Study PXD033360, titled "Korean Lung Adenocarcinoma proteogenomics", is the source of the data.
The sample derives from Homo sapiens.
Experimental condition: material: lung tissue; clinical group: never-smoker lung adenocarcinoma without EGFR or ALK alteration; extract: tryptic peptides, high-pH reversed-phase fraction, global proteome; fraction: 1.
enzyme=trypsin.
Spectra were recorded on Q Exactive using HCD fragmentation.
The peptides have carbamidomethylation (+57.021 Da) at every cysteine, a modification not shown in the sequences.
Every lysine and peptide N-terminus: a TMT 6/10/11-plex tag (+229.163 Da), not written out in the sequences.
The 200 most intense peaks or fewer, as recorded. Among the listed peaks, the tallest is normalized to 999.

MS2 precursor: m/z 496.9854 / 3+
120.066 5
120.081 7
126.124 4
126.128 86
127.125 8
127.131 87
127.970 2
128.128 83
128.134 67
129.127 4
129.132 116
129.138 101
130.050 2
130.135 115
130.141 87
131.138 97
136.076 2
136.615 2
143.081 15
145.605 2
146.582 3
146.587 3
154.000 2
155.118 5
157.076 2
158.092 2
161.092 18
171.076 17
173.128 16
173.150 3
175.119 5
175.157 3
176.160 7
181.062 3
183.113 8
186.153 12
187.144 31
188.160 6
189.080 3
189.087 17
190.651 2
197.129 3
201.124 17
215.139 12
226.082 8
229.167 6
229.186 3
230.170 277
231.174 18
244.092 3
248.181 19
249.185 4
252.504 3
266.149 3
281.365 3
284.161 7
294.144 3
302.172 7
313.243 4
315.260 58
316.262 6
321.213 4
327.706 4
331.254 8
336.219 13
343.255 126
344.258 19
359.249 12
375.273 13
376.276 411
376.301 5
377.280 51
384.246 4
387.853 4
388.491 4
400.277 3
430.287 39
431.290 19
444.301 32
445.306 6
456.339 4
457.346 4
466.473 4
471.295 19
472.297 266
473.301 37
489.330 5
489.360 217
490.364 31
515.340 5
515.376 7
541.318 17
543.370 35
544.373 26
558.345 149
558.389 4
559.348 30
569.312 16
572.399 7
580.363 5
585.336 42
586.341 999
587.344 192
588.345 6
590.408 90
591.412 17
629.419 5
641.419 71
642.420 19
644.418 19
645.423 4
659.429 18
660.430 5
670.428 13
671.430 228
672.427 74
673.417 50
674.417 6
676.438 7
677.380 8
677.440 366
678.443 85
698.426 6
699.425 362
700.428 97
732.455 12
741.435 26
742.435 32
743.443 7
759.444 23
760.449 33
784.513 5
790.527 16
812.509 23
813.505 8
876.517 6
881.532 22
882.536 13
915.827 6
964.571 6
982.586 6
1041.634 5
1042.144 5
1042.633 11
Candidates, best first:
#1 IENLISTLK (tentative, 60%)
#2 LENIISTLK (doubtful, 35%)
Observed mass: 1487.934 Da
Annotated peaks under the best match: y1 376.276; y2 489.360; y3 590.408; y4 677.440; y5 790.527; b1 343.255; b2 472.297; b3 586.341; b4 699.425; b5 812.509; y1-NH3 359.249; y3-H2O 572.399; y4-H2O 659.429; b3-NH3 569.312; b6-H2O 881.532; b7-H2O 982.586; a1 315.260; a2 444.301; a3 558.345; a4 671.430; a5 784.513; internal ST-CO 161.092; internal ST-H2O 171.076; internal IS-CO 173.128; internal IS-H2O 183.113; internal TL-CO 187.144; internal ST 189.087; internal TL-H2O 197.129; internal IS 201.124; internal TL 215.139; internal EN-H2O 226.082; internal EN 244.092; internal IST-H2O 284.161; internal IST 302.172; whole tag 230.170; reporter ion 126.124; reporter ion 126.128; reporter ion 127.125; reporter ion 127.131; reporter ion 128.128; reporter ion 128.134; reporter ion 129.127; reporter ion 129.132; reporter ion 129.138; reporter ion 130.135; reporter ion 130.141; reporter ion 131.138; whole tag isotope 231.174; a1 isotope 316.262; b1 isotope 344.258; y1 isotope 377.280; a2 isotope 445.306; b2 isotope 473.301; y2 isotope 490.364; a3 isotope 559.348; b3 isotope 587.344; b3 2nd isotope 588.345; y3 isotope 591.412; y4-H2O isotope 660.430; a4 isotope 672.427; y4 isotope 678.443; b4 isotope 700.428; b5 isotope 813.505; b6-H2O isotope 882.536